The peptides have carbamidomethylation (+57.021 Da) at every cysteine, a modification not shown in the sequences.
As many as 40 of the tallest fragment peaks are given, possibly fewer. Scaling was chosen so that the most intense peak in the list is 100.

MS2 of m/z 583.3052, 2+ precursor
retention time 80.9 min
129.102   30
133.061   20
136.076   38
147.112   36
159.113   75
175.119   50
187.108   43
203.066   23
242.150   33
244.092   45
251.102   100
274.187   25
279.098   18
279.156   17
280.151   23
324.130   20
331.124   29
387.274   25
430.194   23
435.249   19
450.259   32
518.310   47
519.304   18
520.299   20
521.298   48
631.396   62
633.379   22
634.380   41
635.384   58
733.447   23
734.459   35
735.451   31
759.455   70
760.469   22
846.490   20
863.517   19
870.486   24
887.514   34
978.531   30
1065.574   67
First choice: DYQQLMIVR - firm, 99%
PTMs: none
Precursor error: -0.2 ppm
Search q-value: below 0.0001
Order not shown by the fragments: D1-Y2
Explained peaks:
m/z 251.102: a2+
m/z 759.455: y6+
m/z 631.396: y5+
m/z 175.119: y1+
m/z 518.310: y4+
m/z 136.076: imm(Y)
m/z 887.514: y7+
m/z 274.187: y2+
m/z 387.274: y3+
m/z 870.486: y7-NH3+
m/z 279.098: b2+

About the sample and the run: The biological source of the sample is Cupriavidus metallidurans CH34. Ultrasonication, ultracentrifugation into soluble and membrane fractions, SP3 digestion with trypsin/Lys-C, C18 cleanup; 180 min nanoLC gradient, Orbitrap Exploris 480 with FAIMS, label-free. Experimental condition: medium: Tris-buffered mineral salt medium with sodium gluconate. The enzyme used for digestion was trypsin. MS instrument: Orbitrap Exploris 480 | fragmentation: HCD.